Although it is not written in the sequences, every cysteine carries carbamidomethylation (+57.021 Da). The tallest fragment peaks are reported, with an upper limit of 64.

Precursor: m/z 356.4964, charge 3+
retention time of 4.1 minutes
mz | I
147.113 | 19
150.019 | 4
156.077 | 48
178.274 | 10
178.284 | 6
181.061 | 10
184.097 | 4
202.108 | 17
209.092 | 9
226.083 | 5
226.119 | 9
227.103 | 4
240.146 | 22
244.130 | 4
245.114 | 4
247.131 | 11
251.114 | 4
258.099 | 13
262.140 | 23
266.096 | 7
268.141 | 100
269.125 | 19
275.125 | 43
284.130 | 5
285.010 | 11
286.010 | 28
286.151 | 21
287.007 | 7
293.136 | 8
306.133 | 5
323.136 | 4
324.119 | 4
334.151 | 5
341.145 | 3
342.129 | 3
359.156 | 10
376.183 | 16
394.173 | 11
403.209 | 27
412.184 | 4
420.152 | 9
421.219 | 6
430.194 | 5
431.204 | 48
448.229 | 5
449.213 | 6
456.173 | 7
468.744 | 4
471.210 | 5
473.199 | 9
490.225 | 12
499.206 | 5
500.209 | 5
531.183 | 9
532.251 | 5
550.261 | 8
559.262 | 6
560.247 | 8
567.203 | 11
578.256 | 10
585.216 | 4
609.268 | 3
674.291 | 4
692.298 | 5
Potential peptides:
1) ERYENNDK (confidence 0.99)
Elemental formula: C43H66N14O18; Theoretical neutral mass: 1066.4680 Da; Mass error: -0.5 ppm; Explained intensity: 43%; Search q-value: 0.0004; Protein's organism: Homo sapiens; Order not fixed by the main ion series: E1-R2
Assignments: 268.14 = b2-H2O+; 431.20 = b3-H2O+; 262.14 = y2+; 286.15 = b2+; 269.13 = b2-NH3+; 147.11 = y1+; 376.18 = y3+; 490.23 = y4+; 359.16 = y3-NH3+; 578.26 = b4+; 473.20 = y4-NH3+; 560.25 = b4-H2O+; 550.26 = a4+; 421.22 = a3+; 449.21 = b3+; 692.30 = b5+; 674.29 = b5-H2O+; 245.11 = y2-NH3+; 244.13 = y2-H2O+

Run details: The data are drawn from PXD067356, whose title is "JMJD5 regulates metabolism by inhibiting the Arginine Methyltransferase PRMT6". Species in the dataset: Homo sapiens and Mus musculus. Experimental condition: genotype: JMJD5 catalytically dead mutant. Digestion enzyme: trypsin. How were the spectra acquired? On Orbitrap Fusion Lumos, using HCD.